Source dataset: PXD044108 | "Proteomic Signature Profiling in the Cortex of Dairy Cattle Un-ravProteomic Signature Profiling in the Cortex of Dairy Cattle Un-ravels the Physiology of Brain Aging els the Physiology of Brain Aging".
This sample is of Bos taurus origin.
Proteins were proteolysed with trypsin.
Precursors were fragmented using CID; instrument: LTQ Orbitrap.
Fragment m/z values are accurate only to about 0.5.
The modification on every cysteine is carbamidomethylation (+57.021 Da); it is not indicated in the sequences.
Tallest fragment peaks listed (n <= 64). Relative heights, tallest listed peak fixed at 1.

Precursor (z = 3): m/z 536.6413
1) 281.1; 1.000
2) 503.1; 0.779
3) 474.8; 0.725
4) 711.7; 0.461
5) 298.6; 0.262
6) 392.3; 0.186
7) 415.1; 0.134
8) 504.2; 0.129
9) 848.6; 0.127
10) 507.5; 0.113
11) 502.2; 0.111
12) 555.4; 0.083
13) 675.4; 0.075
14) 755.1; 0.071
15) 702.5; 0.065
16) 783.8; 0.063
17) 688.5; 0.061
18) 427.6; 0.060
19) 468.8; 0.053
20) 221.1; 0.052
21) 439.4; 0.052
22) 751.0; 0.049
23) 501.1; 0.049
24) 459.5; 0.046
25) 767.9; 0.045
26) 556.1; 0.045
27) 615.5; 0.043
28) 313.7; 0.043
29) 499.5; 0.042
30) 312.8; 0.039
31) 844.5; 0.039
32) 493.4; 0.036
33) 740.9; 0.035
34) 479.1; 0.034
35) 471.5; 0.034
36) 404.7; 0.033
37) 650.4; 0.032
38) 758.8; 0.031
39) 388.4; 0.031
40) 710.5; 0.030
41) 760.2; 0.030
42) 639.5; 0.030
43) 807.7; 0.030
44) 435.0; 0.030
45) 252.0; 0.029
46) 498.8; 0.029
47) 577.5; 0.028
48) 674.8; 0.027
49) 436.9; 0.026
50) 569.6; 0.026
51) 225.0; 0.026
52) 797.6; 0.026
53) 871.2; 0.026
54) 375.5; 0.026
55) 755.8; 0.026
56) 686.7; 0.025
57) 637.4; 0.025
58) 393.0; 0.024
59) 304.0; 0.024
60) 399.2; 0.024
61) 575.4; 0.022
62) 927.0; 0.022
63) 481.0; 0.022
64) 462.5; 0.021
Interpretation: VSPSKPASAPAVKPGSK (very high, 99%)
PTMs: none
Chemical formula: C71H122N20O22
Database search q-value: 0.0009
Protein match: Microtubule-associated protein 4 (MAP4, P36225)
Position in protein: 733-749
Fragment matches: b6^2 = 298.6, y8^2 = 392.3, y15^3 = 474.8, y12^2 = 555.4, y6 = 615.5, y15^2 = 711.7